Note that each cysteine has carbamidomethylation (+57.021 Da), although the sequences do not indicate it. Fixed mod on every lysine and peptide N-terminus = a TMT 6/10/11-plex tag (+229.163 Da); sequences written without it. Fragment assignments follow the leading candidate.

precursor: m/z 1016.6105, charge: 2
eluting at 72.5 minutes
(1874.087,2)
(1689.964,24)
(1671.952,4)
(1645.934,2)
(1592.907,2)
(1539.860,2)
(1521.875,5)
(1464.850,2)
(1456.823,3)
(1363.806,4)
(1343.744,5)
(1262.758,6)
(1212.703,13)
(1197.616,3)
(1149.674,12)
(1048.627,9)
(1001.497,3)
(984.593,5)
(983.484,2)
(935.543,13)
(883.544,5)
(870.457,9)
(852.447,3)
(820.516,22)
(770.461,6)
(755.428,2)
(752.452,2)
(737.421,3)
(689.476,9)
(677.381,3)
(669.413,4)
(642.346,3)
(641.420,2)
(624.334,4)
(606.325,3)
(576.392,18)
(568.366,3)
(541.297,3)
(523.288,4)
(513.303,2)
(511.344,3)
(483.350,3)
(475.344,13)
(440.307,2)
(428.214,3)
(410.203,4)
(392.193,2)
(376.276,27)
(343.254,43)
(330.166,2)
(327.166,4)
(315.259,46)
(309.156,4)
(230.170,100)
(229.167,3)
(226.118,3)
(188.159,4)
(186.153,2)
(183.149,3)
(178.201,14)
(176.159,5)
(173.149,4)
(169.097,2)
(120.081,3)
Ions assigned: y(1) +K 376.28, y(2) +V 475.34, y(3) +T 576.39, y(4) +L 689.48, y(5) +M 820.52, y(6) +D 935.54, y(7) +L 1048.63, y(8) +T 1149.67, y(9) +L 1262.76, y(10) +T 1363.81, y(11) +T 1464.85, y(12) +G 1521.88, y(13) +A 1592.91, y(14) +P 1689.96, b(1) +I 343.25, b(2) +P 440.31, b(3) +A 511.34, b(4) +G 568.37, b(5) +T 669.41, b(6) +T 770.46, b(7) +L 883.54, b(8) +T 984.59, b(10) +LD 1212.70, b(11) +M 1343.74, b(12) +L 1456.82, y(14)-H2O 1671.95, b(6)-H2O 752.45, b(13)-H2O 1539.86, a(1) 315.26, a(3) 483.35, a(5) 641.42, internal PA 169.10, internal PAG 226.12, internal PAGT 327.17, internal TLD 330.17, internal PAGTT 428.21, internal PAGTTL 541.30, tag ion 230.17
Potential peptides:
1) IPAGTTLTLDMLTVK: 0.99
Modified residues: only the fixed ones; Formula: C86[13C]8H164N18[15N]2O26S; Theoretical neutral mass: 2031.2055 Da; Explained intensity: 82%

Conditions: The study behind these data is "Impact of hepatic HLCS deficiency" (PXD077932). The analysed material came from Mus musculus. The sample: run type: fraction series; material: liver; genotype: Hlcs floxed; time: 24 h fasted; tmt mix: eGFP-injected control and iCre-injected Hlcs liver knockout; fraction: 12. The peptides come from proteins digested with trypsin. The fragmentation method was HCD, and the measurements were made on Orbitrap Fusion Lumos.